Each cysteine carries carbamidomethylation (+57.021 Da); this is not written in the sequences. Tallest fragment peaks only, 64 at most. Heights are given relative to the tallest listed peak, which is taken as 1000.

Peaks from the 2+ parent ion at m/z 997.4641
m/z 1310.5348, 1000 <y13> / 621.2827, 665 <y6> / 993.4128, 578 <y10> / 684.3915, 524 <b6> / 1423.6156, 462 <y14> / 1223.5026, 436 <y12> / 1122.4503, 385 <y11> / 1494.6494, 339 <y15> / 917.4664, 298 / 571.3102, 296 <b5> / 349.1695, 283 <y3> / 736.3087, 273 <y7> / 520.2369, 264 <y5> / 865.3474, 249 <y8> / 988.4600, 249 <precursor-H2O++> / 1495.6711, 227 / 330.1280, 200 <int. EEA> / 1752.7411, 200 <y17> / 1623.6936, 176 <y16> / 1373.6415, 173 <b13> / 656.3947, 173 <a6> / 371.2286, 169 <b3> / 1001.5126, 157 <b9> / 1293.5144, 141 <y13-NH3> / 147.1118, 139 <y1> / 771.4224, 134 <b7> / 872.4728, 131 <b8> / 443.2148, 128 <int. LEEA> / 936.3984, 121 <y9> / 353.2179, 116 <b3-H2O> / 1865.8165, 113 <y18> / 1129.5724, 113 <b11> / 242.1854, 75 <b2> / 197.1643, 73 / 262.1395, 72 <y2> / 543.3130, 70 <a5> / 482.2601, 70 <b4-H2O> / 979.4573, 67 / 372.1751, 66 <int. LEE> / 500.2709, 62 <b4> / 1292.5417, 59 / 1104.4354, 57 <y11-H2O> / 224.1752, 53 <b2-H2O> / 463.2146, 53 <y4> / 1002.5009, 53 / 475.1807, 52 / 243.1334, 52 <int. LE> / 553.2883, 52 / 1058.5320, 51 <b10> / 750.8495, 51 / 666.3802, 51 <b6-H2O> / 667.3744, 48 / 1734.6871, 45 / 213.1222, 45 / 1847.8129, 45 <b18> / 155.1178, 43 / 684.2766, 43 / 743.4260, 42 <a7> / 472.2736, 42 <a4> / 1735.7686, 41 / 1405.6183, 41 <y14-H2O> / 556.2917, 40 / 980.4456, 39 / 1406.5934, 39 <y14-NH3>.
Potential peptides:
1. KLEEALSTEGAEDTGNSDK	very high, 99%
Modified residues: none; Formula: C80H132N22O37; Theoretical neutral mass: 1992.9124 Da; Share of listed intensity explained: 88%; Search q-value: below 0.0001; Order not fixed by the main ion series: none

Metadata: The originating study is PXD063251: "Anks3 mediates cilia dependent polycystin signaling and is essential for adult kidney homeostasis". Organism: Mus musculus. The sample: strain: Pkd1 flox/flox; Pax8rtTA; TetOCre; material: primary kidney cell culture; extract: anti-Anks3 immunoprecipitate, 75 kDa gel band. For digestion, trypsin was used. Measured on Q Exactive Plus.